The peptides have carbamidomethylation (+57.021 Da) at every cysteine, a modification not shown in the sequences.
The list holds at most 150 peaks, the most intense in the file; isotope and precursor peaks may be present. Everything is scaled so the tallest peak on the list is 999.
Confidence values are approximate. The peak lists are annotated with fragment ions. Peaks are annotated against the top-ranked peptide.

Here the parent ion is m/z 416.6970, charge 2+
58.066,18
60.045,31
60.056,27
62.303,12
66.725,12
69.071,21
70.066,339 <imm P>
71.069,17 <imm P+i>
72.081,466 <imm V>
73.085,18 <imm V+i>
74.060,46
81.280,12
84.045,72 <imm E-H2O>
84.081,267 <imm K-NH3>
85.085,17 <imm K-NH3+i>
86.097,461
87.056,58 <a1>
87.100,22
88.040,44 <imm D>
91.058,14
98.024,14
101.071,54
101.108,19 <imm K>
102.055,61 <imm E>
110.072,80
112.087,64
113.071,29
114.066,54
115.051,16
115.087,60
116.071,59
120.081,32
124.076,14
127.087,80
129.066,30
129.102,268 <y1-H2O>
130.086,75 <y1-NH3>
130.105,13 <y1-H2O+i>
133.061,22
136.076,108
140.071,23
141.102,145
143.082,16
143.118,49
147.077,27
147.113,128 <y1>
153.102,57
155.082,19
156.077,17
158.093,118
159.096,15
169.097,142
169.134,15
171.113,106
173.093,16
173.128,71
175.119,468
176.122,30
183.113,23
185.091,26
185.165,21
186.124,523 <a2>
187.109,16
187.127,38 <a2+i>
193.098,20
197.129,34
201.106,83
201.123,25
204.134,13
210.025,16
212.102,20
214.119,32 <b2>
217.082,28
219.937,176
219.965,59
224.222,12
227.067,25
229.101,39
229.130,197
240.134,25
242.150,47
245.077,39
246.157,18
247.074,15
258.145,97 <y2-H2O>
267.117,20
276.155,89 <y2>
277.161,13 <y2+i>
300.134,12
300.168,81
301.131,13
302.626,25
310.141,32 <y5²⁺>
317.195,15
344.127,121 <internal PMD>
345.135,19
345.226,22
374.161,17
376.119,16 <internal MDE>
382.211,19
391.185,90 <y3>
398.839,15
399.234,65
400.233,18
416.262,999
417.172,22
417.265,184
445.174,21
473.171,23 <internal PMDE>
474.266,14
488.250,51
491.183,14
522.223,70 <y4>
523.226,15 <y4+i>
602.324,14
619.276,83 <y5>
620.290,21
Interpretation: NVPMDEK
Match probability: 95%
Lower-ranked matches: none
Monoisotopic mass: 831.3797 Da
Share of listed intensity explained: 37%
Protein: Putative cell division cycle ATPase (PF07_0047, P46468)
Position in protein: 266-272
Observed mass: 831.379 Da
Order not fixed by the main ion series: N1-V2

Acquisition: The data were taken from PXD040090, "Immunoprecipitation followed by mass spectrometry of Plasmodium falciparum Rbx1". Taxonomy: Plasmodium falciparum 3D7. Sample conditions: genotype: episomal PfRbx1-myc expression; treatment: Myc-Trap immunoprecipitation; extract: anti-Myc immunoprecipitate eluate. Proteins were digested with trypsin. Spectra from Q Exactive HF, fragmentation method HCD.